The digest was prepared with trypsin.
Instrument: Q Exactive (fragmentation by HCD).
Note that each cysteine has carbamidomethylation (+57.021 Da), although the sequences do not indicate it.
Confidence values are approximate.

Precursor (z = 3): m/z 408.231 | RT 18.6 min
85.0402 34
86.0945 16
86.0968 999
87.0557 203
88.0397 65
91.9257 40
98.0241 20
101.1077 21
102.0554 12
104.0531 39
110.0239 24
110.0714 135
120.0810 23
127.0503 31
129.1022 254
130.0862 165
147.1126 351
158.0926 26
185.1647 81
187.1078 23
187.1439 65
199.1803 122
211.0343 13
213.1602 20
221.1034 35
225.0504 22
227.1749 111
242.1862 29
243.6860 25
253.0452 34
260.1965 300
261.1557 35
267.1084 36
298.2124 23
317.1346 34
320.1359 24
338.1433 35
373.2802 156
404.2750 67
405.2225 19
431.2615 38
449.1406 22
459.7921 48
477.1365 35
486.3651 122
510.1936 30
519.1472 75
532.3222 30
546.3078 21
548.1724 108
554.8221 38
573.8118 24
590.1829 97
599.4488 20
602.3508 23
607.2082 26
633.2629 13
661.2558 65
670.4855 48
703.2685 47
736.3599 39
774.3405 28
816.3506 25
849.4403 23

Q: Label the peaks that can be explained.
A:
* 147.11 = y1
* 260.20 = y2
* 373.28 = y3
* 187.14 = y3^2+
* 486.37 = y4
* 243.69 = y4^2+
* 599.45 = y5
* 670.49 = y6
* 404.28 = y7^2+
* 554.82 = y10^2+
* 129.10 = y1-H2O
* 130.09 = y1-NH3
* 242.19 = y2-H2O
* 459.79 = y8-H2O^2+
* 546.31 = y10-NH3^2+
* 607.21 = b6-NH3
* 87.06 = a1
* 199.18 = IL-CO internal
* 227.17 = IL internal
* 267.11 = EH internal
* 298.21 = AIL internal
* 320.14 = EHA-H2O internal
* 338.14 = EHA internal
* 86.10 = L/I immonium
* 88.04 = D immonium
* 101.11 = K immonium
* 102.06 = E immonium
* 110.07 = H immonium

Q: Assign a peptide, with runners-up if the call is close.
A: NGDEHAILILK
Reliability: 99%

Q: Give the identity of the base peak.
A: m/z: 86.0968 | Ion: L/I immonium | Description: the immonium ion of leucine or isoleucine

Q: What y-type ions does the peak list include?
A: y1, y2, y3, y4, y5, y6, y7 and y10.